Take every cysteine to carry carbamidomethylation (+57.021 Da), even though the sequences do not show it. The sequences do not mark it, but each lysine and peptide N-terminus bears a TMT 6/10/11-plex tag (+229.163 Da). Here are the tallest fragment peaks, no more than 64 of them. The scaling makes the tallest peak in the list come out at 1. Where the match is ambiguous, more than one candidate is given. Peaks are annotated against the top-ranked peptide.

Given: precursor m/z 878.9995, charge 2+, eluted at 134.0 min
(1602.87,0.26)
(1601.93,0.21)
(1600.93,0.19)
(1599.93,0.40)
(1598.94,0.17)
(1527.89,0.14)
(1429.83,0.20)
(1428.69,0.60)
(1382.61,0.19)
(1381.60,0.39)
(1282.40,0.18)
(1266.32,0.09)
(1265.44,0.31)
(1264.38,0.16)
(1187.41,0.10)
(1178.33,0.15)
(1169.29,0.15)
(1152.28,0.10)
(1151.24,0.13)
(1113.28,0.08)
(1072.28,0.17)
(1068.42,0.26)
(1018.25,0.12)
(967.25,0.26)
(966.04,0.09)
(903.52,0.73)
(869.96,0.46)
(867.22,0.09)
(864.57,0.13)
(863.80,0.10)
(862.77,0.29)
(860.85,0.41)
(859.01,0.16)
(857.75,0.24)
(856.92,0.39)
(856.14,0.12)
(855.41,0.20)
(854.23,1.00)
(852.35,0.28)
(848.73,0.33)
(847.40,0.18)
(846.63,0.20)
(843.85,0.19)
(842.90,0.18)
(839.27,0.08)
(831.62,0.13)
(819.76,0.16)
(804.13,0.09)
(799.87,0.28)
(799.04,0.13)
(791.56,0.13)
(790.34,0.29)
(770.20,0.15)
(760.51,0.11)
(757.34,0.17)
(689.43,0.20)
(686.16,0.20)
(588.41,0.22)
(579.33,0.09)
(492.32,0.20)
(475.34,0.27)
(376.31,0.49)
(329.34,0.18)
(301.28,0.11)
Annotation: y1 at 376.31; y2 at 475.34; y3 at 588.41; y4 at 689.43; y5 at 790.34; y6 at 903.52; y8 at 1178.33; y9 at 1265.44; y10 at 1428.69; b1 at 329.34; b2 at 492.32; b3 at 579.33; b5 at 854.23; b6 at 967.25; b7 at 1068.42; b8 at 1169.29; b9 at 1282.40; b10 at 1381.60; a1 at 301.28; prec-H2O++ at 869.96; b5 iso1 at 855.41; y9 iso1 at 1266.32; b10 iso1 at 1382.61; y10 iso1 at 1429.83
Candidates, best first:
1. VYSCDLTTLVK: 0.99
Mods: only the fixed ones
Formula: C73[13C]8H135N15[15N]2O23S
Calculated mass: 1755.9847 Da
Error: -0.1 ppm
Species: Homo sapiens
Precursor neutral mass: 1755.984 Da
Order not shown by the fragments: C4-D5

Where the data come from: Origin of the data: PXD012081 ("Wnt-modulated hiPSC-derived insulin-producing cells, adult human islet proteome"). This one is from Homo sapiens. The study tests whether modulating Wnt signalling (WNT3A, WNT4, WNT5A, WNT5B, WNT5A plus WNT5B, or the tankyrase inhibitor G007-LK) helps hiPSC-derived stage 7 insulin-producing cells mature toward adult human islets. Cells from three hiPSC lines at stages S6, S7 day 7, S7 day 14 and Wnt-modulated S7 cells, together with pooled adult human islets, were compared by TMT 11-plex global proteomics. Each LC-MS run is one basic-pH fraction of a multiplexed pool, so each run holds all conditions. Sample conditions: run type: fraction series; material: hiPSC-derived pancreatic endocrine cells and adult pancreatic islets (mixed in TMT pool); extract: basic pH reversed-phase peptide fraction. Digest: trypsin. MS instrument: Orbitrap Fusion | fragmentation: CID. Fragment tolerance: 0.5 m/z.